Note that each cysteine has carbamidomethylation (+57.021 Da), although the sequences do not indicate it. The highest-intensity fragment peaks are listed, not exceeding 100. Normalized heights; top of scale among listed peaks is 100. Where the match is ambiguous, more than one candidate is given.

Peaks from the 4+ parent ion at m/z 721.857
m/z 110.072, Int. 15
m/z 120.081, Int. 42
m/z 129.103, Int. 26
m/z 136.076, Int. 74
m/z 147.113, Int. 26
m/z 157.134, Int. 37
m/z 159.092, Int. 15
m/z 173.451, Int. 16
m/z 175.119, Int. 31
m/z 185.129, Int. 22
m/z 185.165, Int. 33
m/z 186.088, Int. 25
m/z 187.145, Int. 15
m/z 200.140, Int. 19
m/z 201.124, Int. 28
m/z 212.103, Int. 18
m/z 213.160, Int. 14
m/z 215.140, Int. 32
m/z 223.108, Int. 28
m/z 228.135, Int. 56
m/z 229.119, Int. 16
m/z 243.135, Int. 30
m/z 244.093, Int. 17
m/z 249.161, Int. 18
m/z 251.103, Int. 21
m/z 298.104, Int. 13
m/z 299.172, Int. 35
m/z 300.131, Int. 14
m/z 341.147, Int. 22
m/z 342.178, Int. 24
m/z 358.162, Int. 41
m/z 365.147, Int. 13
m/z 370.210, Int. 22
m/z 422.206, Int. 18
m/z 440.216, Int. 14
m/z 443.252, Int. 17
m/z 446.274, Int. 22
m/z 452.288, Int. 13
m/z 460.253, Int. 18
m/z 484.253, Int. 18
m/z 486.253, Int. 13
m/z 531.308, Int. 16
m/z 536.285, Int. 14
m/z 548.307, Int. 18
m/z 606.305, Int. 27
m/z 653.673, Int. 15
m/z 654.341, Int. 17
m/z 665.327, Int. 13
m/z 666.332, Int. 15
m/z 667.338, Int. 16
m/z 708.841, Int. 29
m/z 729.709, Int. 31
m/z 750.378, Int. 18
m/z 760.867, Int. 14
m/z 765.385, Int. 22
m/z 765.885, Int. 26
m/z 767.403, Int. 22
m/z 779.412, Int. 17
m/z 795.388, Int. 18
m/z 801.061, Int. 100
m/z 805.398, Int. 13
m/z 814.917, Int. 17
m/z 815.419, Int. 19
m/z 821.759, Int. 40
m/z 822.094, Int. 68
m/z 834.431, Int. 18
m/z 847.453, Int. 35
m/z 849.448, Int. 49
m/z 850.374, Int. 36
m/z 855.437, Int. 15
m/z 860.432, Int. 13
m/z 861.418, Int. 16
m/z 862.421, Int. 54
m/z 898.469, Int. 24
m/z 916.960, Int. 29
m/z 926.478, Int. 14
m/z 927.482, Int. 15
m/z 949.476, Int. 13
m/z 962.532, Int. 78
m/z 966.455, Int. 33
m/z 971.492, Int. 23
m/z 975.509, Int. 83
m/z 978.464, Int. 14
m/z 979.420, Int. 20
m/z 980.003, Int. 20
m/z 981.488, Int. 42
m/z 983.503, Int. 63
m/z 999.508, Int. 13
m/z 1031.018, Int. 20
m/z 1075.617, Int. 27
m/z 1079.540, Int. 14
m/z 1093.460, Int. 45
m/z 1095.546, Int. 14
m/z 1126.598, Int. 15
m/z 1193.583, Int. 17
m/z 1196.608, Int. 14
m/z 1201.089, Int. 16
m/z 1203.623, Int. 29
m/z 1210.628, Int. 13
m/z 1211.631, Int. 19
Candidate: ALNANPNEVEGFVIGGHGDTTM(ox)IPMKR - 95%
Share of listed intensity explained: 32%
Backbone bonds with an ion: 14 of 26
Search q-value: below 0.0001
Residues the ladder does not order: A1-L2, P6-N7, G11-F12, G15-H17, G18-I23, P24-K26
Assigned peaks: [(801.061, "y22³⁺"), (975.509, "y8-H2O"), (228.135, "internal-IGG"), (120.081, "imm F"), (981.488, "y18²⁺"), (358.162, "internal-EVE"), (157.134, "a2"), (299.172, "b3"), (175.119, "y1"), (708.841, "y13²⁺"), (916.960, "y17²⁺"), (765.885, "y14²⁺ isotope"), (341.147, "internal-PNE"), (765.385, "y14²⁺"), (185.129, "b2"), (370.210, "b4"), (1031.018, "y19²⁺"), (815.419, "y15²⁺ isotope"), (484.253, "b5"), (814.917, "y15²⁺"), (531.308, "y4"), (1201.089, "y22²⁺"), (110.072, "imm H"), (1095.546, "y20²⁺"), (440.216, "internal-PNEV"), (300.131, "internal-NAN"), (860.432, "b17²⁺")]

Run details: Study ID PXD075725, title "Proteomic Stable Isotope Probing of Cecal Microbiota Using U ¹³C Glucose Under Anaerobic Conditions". Proteins were cut into peptides with trypsin. Mass spectrometer Orbitrap Fusion Lumos, fragmentation HCD.